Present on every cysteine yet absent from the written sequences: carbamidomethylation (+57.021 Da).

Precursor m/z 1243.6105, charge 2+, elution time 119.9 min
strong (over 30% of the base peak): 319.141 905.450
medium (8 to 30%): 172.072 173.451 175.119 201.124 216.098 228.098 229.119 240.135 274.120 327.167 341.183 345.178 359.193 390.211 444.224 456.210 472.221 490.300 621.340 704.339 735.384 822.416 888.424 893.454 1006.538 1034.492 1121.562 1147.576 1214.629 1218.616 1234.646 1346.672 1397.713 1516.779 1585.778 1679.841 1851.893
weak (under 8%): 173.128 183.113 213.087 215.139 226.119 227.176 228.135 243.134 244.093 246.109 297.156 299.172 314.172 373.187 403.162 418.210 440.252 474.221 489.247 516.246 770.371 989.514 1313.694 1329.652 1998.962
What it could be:
1. ISGTVENSIGMYLDIASNMTNKK (90%)
Theoretical neutral mass: 2485.2193 Da
Precursor error: -5.2 ppm
Protein's organism: Fusobacterium nucleatum
Fragment annotation: 1585.778 -> y14, 893.454 -> y8, 822.416 -> y7, 201.124 -> b2, 1397.713 -> y12, 1006.538 -> y9, 1121.562 -> y10, 341.183 -> b4-H2O, 490.300 -> y4, 1234.646 -> y11, 228.098 -> internal SGT-H2O, 240.135 -> b3-H2O, 345.178 -> internal SGTV, 621.340 -> y5, 735.384 -> y6, 359.193 -> b4, 770.371 -> b8-H2O, 246.109 -> internal SGT, 989.514 -> y9-NH3, 173.128 -> a2, 183.113 -> b2-H2O, 440.252 -> b5-H2O

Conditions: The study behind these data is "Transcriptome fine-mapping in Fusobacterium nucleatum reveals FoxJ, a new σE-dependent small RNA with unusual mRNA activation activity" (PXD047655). The sample derives from Fusobacterium nucleatum subsp. nucleatum ATCC 23726. Experimental condition: strain: ATCC 23726; material: cells; genome: NZ_CP028109.1. Digestion of the proteins employed trypsin. Setup: Orbitrap Fusion, HCD.